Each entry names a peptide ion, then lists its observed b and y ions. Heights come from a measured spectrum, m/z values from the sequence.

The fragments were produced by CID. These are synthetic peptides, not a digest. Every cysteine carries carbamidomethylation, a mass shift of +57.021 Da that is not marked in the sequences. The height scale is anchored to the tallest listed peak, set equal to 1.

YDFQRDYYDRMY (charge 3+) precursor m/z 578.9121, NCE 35
182.081=0.017 <y1>
235.115=0.003 <y3++>
279.098=0.217 <b2>
292.628=0.001 <y4++>
313.122=0.007 <y2>
355.666=0.019 <b5++>
374.160=0.064 <y5++>
413.180=0.074 <b6++>
426.166=0.025 <b3>
455.692=0.030 <y6++>
469.223=0.090 <y3>
494.712=0.152 <b7++>
513.205=0.005 <y7++>
554.225=0.020 <b4>
584.250=0.101 <y4>
591.256=0.164 <y8++>
633.757=0.018 <b9++>
655.285=0.163 <y9++>
710.326=0.021 <b5>
711.807=0.056 <b10++>
728.819=1.000 <y10++>
747.313=0.319 <y5>
777.328=0.264 <b11++>
786.333=0.320 <y11++>
825.353=0.047 <b6>
910.376=0.044 <y6>
988.416=0.046 <b7>
1025.403=0.010 <y7>
1151.479=0.001 <b8>
1266.506=0.001 <b9>

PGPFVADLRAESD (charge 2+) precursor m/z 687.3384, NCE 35
221.077=0.036 <y2>
252.134=0.019 <b3>
350.119=0.024 <y3>
399.203=0.227 <b4>
403.188=0.043 <y7++>
421.157=0.030 <y4>
477.264=0.048 <b9++>
488.241=0.075 <y9++>
498.271=0.444 <b5>
512.782=0.058 <b10++>
561.775=0.045 <y10++>
569.308=0.251 <b6>
577.258=0.462 <y5>
577.304=0.462 <b11++>
610.301=0.631 <y11++>
620.820=0.825 <b12++>
638.812=0.214 <y12++>
684.335=0.001 <b7>
690.342=0.102 <y6>
797.419=0.072 <b8>
805.369=0.356 <y7>
876.406=1.000 <y8>
953.520=0.084 <b9>
975.474=0.400 <y9>
1024.557=0.029 <b10>
1122.543=0.076 <y10>
1153.600=0.052 <b11>
1219.595=0.118 <y11>
1240.632=0.013 <b12>
1276.617=0.086 <y12>

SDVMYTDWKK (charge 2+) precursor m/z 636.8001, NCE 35
203.066=0.055 <b2>
275.208=0.032 <y2>
302.135=0.312 <b3>
339.184=0.019 <y5++>
420.716=0.052 <y6++>
433.175=0.092 <b4>
461.287=0.288 <y3>
486.236=0.159 <y7++>
563.747=0.006 <b9++>
576.314=0.145 <y4>
596.238=0.102 <b5>
677.362=0.486 <y5>
697.286=0.042 <b6>
812.313=0.094 <b7>
840.425=1.000 <y6>
971.466=0.672 <y7>
998.392=0.069 <b8>
1070.534=0.088 <y8>
1126.487=0.024 <b9>
1185.561=0.003 <y9>

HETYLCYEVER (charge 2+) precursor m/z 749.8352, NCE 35
267.109=0.338 <b2>
304.162=0.024 <y2>
348.172=0.002 <y5++>
368.156=0.061 <b3>
403.230=0.101 <y3>
484.729=0.021 <y7++>
531.220=0.059 <b4>
532.273=0.068 <y4>
566.261=0.012 <y8++>
598.258=0.008 <b9++>
644.304=0.132 <b5>
681.306=0.012 <y10++>
695.336=0.135 <y5>
804.334=0.056 <b6>
855.367=0.352 <y6>
967.398=0.037 <b7>
968.451=0.295 <y7>
1096.440=0.079 <b8>
1131.514=0.331 <y8>
1195.509=0.039 <b9>
1232.562=1.000 <y9>
1324.551=0.037 <b10>
1361.604=0.234 <y10>

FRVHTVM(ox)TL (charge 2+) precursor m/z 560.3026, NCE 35
233.150=0.115 <y2>
304.177=0.112 <b2>
321.180=0.028 <b5++>
359.184=0.008 <y6++>
370.714=0.111 <b6++>
380.185=0.324 <y3>
403.245=0.125 <b3>
408.718=0.008 <y7++>
444.231=1.000 <b7++>
479.253=0.084 <y4>
494.755=0.610 <b8++>
540.304=0.477 <b4>
580.301=0.076 <y5>
641.352=0.169 <b5>
717.360=0.078 <y6>
740.420=0.823 <b6>
816.428=0.103 <y7>
887.456=0.203 <b7>
972.530=0.006 <y8>
988.503=0.008 <b8>

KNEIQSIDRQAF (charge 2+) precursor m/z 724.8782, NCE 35
237.123=0.007 <y2>
243.145=0.057 <b2>
365.182=0.015 <y3>
372.188=0.064 <b3>
375.201=0.004 <y6++>
407.227=0.003 <b7++>
464.740=0.007 <b8++>
485.272=0.132 <b4>
521.283=1.000 <y4>
539.288=0.016 <y9++>
542.791=0.111 <b9++>
603.809=0.015 <y10++>
606.820=0.248 <b10++>
613.330=0.112 <b5>
636.310=0.465 <y5>
642.339=0.795 <b11++>
660.831=0.061 <y11++>
700.362=0.054 <b6>
749.394=0.225 <y6>
813.446=0.149 <b7>
836.426=0.919 <y7>
928.473=0.687 <b8>
964.485=0.598 <y8>
1077.569=0.459 <y9>
1084.575=0.173 <b9>
1206.611=0.366 <y10>
1212.633=0.013 <b10>
1283.670=0.010 <b11>
1320.654=0.681 <y11>

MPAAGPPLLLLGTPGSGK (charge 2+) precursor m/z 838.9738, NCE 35
291.166=0.017 <y3>
300.138=0.076 <b3>
348.188=0.014 <y4>
371.175=0.078 <b4>
428.196=0.152 <b5>
445.241=0.435 <y5>
525.249=0.025 <b6>
528.327=0.012 <y11++>
546.288=0.083 <y6>
603.310=0.316 <y7>
622.302=0.004 <b7>
625.379=0.491 <y13++>
653.890=0.023 <y14++>
689.409=0.025 <y15++>
716.394=0.279 <y8>
724.927=0.044 <y16++>
735.386=0.069 <b8>
773.454=0.391 <y17++>
848.470=0.063 <b9>
942.562=0.154 <y10>
961.554=0.150 <b10>
1055.646=0.033 <y11>
1074.638=0.202 <b11>
1131.659=0.055 <b12>
1152.699=0.176 <y12>
1232.707=0.246 <b13>
1249.751=1.000 <y13>
1306.773=0.776 <y14>
1329.760=0.003 <b14>
1377.810=0.232 <y15>
1386.781=0.011 <b15>
1448.847=0.122 <y16>
1473.813=0.017 <b16>
1530.835=0.008 <b17>
1545.900=0.019 <y17>